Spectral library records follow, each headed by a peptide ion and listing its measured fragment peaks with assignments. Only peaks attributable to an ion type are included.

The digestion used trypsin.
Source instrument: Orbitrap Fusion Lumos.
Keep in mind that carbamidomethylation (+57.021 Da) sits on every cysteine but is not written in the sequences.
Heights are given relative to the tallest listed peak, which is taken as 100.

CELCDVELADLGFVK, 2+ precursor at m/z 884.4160
120.080 11 immonium F
129.102 5 y(1)-H2O
130.086 6 y(1)-NH3
133.043 18 a(1)
147.113 9 y(1)
246.180 13 y(2)
262.084 51 a(2)
272.070 8 b(2)-H2O
274.120 6 int(LC)
276.065 14 int(CD)
290.080 100 b(2)
300.154 5 int(LAD)
318.180 6 int(LGF)
385.155 9 b(3)-H2O
389.149 12 int(LCD)
393.249 10 y(3)
403.163 42 b(3)
429.196 5 int(ELAD)
450.272 31 y(4)
457.227 5 int(DVEL)
504.174 6 int(CDVE)
563.351 40 y(5)
678.376 22 y(6)
749.419 22 y(7)
862.498 23 y(8)
991.542 30 y(9)
1090.625 7 y(10)
1205.632 22 y(11)
1365.671 22 y(12)
Confidence in the match: 0.99

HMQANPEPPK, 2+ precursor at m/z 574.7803
110.071 100 immonium H
129.102 3 y(1)-H2O
147.112 4 y(1)
241.110 5 a(2)
244.166 15 y(2)
269.106 10 b(2)
341.217 47 y(3)
379.160 4 b(3)-H2O
582.247 18 b(5)
808.334 23 b(7)
880.457 4 y(8)
1011.479 5 y(9)
Confidence in the match: 0.99